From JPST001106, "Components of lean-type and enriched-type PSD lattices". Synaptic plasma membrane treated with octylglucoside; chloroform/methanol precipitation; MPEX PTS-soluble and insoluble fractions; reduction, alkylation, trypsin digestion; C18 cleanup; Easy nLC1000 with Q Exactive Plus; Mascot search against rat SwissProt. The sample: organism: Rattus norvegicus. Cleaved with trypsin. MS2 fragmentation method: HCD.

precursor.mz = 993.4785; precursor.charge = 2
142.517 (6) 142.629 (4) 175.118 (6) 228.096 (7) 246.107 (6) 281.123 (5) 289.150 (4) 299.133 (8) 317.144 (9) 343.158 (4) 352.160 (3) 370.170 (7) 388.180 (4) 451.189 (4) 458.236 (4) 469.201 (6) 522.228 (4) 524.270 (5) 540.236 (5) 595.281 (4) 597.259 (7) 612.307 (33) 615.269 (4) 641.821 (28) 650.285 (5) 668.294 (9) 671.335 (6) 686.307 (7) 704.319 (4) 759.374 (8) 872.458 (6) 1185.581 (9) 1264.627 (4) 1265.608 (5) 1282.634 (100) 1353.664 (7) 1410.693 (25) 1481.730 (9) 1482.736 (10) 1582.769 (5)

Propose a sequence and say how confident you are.
STGASTAGAPPSELFPGPGER [99%]

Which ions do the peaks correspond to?
175.118 (y1) | 458.236 (y4) | 612.307 (y6) | 759.374 (y7) | 872.458 (y8) | 1185.581 (y11) | 1282.634 (y12) | 641.821 (y12²⁺) | 1353.664 (y13) | 1410.693 (y14) | 1481.730 (y15) | 1582.769 (y16) | 246.107 (b3) | 317.144 (b4) | 704.319 (b9) | 595.281 (y6-NH3) | 1264.627 (y12-H2O) | 1265.608 (y12-NH3) | 228.096 (b3-H2O) | 299.133 (b4-H2O) | 615.269 (b8-H2O) | 686.307 (b9-H2O) | 289.150 (a4) | 524.270 (internal PPSEL) | 671.335 (internal PPSELF) | 1482.736 (y15 13C)

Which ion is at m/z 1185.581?
The ion observed at m/z 1185.581 is y11. It represents the last 11 residues (PSELFPGPGER), charge 1+.

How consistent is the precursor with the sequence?
Taking 993.4818 as the calculated m/z, the error equals -3.3 ppm.